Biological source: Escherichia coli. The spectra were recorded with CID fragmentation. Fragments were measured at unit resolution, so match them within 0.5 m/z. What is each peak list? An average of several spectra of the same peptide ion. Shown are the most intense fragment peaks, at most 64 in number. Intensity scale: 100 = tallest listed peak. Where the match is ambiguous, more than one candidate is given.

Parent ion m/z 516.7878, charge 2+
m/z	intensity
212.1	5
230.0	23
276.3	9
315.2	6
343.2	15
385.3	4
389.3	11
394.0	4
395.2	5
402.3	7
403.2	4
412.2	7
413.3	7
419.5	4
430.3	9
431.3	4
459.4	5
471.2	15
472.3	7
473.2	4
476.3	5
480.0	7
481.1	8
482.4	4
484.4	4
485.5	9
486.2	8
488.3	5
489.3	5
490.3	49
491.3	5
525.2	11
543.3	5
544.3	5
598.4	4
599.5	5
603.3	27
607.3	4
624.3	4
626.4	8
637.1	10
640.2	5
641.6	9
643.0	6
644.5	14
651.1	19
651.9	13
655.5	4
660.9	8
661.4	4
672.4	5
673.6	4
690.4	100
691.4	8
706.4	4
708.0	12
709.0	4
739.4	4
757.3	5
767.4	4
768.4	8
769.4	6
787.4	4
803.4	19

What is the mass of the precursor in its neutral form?
In daltons, 1031.561, from (m/z − 1.00728) × 2.

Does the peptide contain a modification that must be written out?
No modification to report.

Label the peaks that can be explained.
276.3 y2 +TR | 389.3 y3 +L | 490.3 y4 +T | 603.3 y5 +I | 690.4 y6 +S | 803.4 y7 +I | 230.0 b2 +DN | 343.2 b3 +I | 430.3 b4 +S | 543.3 b5 +I | 644.5 b6 +T | 757.3 b7 +L | 672.4 y6-H2O | 212.1 b2-H2O | 412.2 b4-H2O | 525.2 b5-H2O | 626.4 b6-H2O | 739.4 b7-H2O | 315.2 a3 | 491.3 y4 13C | 691.4 y6 13C

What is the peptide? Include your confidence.
DNISITLTR 0.99

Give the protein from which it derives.
Transcriptional regulatory protein HprR (hprR, P76340), residues 142 to 150.

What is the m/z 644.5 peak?
The m/z 644.5 peak is b6, meaning the first 6 residues (DNISIT), charge 1+.

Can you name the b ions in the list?
b2, b3, b4, b5, b6 and b7.

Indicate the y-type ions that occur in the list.
y2, y3, y4, y5, y6 and y7.